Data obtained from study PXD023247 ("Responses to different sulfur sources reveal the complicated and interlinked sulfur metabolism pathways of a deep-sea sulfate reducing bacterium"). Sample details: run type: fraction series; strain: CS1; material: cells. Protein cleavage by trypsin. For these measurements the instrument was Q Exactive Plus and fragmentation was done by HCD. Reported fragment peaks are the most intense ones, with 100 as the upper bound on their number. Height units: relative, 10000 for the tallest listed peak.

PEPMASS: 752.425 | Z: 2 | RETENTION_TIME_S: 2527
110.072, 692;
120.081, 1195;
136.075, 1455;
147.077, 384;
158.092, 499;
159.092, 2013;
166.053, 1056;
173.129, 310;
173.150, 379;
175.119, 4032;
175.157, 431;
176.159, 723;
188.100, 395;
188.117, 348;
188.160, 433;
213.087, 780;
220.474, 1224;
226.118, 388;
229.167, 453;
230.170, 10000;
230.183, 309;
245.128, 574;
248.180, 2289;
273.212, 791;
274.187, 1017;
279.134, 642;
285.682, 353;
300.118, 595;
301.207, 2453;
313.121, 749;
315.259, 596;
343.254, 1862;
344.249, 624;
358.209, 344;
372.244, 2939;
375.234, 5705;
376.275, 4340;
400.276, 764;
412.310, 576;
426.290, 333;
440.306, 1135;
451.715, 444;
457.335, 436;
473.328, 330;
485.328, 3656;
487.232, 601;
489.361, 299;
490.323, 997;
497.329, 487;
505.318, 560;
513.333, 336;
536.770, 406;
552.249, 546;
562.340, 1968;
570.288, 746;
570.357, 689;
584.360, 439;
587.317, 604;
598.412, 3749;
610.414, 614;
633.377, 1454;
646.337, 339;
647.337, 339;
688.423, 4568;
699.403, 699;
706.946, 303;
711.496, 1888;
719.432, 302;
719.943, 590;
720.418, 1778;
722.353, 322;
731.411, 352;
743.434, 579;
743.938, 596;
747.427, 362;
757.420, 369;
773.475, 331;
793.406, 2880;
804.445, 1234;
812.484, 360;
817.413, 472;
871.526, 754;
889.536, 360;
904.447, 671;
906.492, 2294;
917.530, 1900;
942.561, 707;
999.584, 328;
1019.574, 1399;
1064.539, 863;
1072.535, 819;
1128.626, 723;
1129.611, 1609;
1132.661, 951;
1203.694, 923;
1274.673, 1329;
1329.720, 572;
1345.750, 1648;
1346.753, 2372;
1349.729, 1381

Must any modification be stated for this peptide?
Yes, as follows: a TMT 6/10/11-plex tag on the N-terminus.

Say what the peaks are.
175.119 (y1 +R); 375.234 (y3 +SL); 587.317 (y5 +PD); 757.420 (y7 +GL); 1064.539 (y10 +GSY); 440.306 (b2 +(tmt)-PL); 497.329 (b3 +G); 584.360 (b4 +S); 747.427 (b5 +Y); 804.445 (b6 +G); 917.530 (b7 +L); 1129.611 (b9 +PD); 1329.720 (b11 +SL); 158.092 (y1-NH3); 358.209 (y3-NH3); 570.288 (y5-NH3); 412.310 (a2); 719.432 (a5); 889.536 (a7); 136.075 (imm Y); 230.170 (tag ion)

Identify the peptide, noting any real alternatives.
(tmt)-PLGSYGLPDSLR
Confidence: 0.99

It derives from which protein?
Histidinol-phosphate aminotransferase (hisC, A0ABX6NED2), residues 345 to 356.